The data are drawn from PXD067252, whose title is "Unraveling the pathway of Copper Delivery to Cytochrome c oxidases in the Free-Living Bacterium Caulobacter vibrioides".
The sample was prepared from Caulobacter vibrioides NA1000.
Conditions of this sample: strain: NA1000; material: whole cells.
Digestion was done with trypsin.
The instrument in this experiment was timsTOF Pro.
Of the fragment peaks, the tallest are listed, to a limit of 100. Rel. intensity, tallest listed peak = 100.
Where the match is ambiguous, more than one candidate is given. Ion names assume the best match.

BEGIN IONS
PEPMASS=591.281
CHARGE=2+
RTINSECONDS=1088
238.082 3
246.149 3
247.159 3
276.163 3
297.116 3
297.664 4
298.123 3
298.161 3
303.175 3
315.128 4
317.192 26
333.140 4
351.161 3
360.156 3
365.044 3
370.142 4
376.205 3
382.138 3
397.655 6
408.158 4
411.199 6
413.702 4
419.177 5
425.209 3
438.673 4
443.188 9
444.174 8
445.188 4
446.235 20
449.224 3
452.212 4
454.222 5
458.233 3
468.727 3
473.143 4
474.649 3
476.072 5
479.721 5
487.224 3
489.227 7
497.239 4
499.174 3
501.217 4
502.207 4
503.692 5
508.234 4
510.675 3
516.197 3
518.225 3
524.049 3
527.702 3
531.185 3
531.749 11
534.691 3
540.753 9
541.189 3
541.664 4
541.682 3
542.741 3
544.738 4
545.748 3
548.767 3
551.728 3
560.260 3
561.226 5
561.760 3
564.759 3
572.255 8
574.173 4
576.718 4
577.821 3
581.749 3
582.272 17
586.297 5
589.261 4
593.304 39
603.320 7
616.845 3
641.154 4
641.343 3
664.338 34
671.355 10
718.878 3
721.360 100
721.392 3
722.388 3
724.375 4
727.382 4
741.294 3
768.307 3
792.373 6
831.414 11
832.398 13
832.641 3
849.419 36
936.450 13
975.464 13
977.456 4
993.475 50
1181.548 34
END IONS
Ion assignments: y(3)+ (317.192); y(4)+ (446.235); y(5)+ (593.304); y(6)+ (664.338); y(7)+ (721.360); y(8)+ (849.419); y(8)++ (425.209); y(9)+ (936.450); y(9)++ (468.727); y(10)+ (993.475); y(10)++ (497.239); y(11)++ (540.753); b(4)+ (333.140); b(6)+ (518.225); b(7)+ (589.261); y(8)-H2O+ (831.414); y(8)-NH3+ (832.398); y(10)-H2O+ (975.464); y(11)-H2O++ (531.749); b(4)-H2O+ (315.128); b(5)-H2O+ (443.188); b(5)-NH3+ (444.174); prec-H2O++ (582.272); prec+ (1181.548)
Proposed peptide: TSGSQGAFEAAR
Conf.: very strong
PTMs: none | Formula: C48H76N16O19 | Bonds covered: 9 of 11 | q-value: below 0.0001 | Source protein: Glutamate 5-kinase (proB, B8GYI6) | Neutral mass: 1180.547 Da | Residues the ladder does not order: A10-R12